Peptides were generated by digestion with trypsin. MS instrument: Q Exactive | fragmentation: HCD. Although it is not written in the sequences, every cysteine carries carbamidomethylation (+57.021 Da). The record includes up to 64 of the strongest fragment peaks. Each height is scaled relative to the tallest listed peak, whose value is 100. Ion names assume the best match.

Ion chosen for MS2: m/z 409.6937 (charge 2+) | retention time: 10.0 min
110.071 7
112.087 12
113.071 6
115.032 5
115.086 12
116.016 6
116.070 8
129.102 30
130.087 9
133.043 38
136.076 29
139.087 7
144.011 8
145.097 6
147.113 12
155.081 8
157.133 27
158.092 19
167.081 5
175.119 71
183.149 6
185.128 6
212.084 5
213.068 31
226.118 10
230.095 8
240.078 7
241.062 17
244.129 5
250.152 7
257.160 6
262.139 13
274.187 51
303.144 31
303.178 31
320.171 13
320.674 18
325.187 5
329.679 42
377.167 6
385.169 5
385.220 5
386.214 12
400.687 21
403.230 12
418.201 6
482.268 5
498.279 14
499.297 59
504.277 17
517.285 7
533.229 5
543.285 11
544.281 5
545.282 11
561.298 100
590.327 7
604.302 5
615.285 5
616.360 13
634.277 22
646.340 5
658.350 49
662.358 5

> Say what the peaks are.
112.087 (R-NH3 immonium), 133.043 (a1), 155.081 (internal-PG), 158.092 (y1-NH3), 175.119 (y1), 230.095 (a2), 240.078 (b2-H2O), 244.129 (y4-NH3^2+), 257.160 (y2-NH3), 274.187 (y2), 320.674 (y6-H2O^2+), 329.679 (y6^2+), 385.169 (internal-PGTE), 385.220 (y3-H2O), 400.687 (prec-H2O^2+), 403.230 (y3), 504.277 (y4), 543.285 (y5-H2O), 561.298 (y5), 658.350 (y6)

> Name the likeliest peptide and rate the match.
CPGTEVR (confidence 0.99)

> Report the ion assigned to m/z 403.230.
The identity of the m/z 403.230 peak is y3: the last 3 residues (EVR), charge 1+.

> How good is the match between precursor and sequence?
The calculated m/z equals 409.6949; accordingly, the error equals -2.9 ppm.